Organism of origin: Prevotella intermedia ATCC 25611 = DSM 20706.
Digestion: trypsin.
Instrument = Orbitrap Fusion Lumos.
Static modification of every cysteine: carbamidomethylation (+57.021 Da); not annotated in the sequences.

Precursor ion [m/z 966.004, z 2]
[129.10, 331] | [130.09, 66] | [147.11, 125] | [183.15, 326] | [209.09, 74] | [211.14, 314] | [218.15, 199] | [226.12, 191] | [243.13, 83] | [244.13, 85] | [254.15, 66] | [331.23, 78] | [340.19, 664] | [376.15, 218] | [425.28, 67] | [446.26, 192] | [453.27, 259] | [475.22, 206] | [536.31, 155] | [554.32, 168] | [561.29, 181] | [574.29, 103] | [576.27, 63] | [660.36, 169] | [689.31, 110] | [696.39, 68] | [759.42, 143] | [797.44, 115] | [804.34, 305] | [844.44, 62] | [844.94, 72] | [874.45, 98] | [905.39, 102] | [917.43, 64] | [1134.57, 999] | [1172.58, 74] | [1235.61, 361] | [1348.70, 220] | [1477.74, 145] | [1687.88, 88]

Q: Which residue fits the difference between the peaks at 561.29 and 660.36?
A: The observed gap, 99.07, agrees with the residue mass of valine (V), 99.07.

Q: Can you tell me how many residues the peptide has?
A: 17 residues.

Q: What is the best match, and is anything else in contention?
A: DKPLELTPYDVVDDIAK
Match confidence: 99%

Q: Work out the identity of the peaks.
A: 129.10 [y(1)-H2O], 130.09 [y(1)-NH3], 147.11 [y(1)], 183.15 [int(PL-CO)], 211.14 [int(PL)], 218.15 [y(2)], 226.12 [b(2)-H2O], 243.13 [int(LE)], 244.13 [b(2)], 331.23 [y(3)], 340.19 [int(PLE)], 376.15 [int(PYD)], 446.26 [y(4)], 453.27 [int(PLEL)], 475.22 [int(PYDV)], 554.32 [int(PLELT)], 561.29 [y(5)], 574.29 [int(PYDVV)], 660.36 [y(6)], 689.31 [int(PYDVVD)], 696.39 [b(6)], 759.42 [y(7)], 797.44 [b(7)], 844.44 [y(15) 2+], 844.94 [y(15) 2+ 13C], 874.45 [y(8)], 1134.57 [y(10)], 1172.58 [b(10)], 1235.61 [y(11)], 1348.70 [y(12)], 1477.74 [y(13)], 1687.88 [y(15)]